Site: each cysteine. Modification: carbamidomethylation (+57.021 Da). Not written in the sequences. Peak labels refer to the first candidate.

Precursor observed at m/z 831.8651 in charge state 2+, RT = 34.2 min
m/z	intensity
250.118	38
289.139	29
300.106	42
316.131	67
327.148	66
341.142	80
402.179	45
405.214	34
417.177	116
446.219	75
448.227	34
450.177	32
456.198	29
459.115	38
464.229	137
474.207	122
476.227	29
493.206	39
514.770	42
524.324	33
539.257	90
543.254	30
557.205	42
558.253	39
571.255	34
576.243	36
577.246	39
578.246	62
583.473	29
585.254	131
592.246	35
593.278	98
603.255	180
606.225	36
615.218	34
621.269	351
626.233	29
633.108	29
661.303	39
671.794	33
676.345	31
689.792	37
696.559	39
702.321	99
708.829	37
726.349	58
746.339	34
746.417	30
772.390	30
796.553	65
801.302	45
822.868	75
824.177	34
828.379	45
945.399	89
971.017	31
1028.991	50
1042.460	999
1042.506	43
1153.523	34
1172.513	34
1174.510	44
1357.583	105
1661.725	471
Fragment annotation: 539.257 [y5] | 702.321 [y6 +Y] | 945.399 [y8 +EN] | 1042.460 [y9 +P] | 1357.583 [y11 +WE] | 621.269 [b5] | 577.246 [y10-H2O^2] | 603.255 [b5-H2O] | 316.131 [int WE] | 417.177 [int TWE]
Top hit: FGTWEPENYSGGYR (0.90)
Error: +2.8 ppm
Matched intensity: 42%
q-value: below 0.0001
Protein's organism: Caulobacter vibrioides
Observed mass: 1661.716 Da

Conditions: The analysed material came from Caulobacter vibrioides NA1000. The sample: strain: NA1000; material: whole cells. The digest was prepared with trypsin. MS used: timsTOF Pro.